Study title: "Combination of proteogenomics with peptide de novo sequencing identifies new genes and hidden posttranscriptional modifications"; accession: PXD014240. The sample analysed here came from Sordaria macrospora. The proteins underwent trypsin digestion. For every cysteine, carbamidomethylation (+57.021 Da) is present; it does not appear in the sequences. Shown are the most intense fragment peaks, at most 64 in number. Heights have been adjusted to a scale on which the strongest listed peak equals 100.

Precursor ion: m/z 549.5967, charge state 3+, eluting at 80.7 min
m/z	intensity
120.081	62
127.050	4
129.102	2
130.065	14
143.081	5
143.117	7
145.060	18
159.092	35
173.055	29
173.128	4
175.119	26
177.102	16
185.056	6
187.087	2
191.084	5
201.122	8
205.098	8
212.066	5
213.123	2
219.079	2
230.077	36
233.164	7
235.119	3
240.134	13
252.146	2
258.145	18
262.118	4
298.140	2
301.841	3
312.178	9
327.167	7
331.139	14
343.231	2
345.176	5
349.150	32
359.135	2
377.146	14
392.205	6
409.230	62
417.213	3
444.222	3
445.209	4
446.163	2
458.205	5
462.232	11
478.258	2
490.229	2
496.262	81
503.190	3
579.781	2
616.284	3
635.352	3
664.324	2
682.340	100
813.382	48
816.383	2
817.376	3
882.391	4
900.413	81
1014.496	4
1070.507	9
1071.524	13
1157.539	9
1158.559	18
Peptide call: N(deam)GGFLSGLSMWSPHR
How sure: high
Modified residues: deamidation on N1 | Formula: C73H107N21O21S | Calculated mass: 1645.7671 Da | Explained intensity: 82% | Cleavages seen: 11 of 14 | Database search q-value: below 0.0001 | Protein: Uncharacterized protein (SMACR_00505, A0A8S9A0Y1) | Species: Sordaria macrospora
Fragment ions:
F immonium	120.081
a2	145.060
W immonium	159.092
b2	173.055
int LS-28	173.128
y1	175.119
int GF-28	177.102
int SM-28	191.084
int LS	201.122
int GF	205.098
b3-18	212.066
int SM	219.079
b3	230.077
int PH	235.119
int LSG-18	240.134
int LSG	258.145
int GGF	262.118
y2	312.178
int SGLS	345.176
a4	349.150
b4-18	359.135
b4	377.146
y3-17	392.205
y3	409.230
a5	462.232
b5	490.229
y4	496.262
y5-18	664.324
y5	682.340
y6	813.382
b9-18	816.383
b9-17	817.376
y7	900.413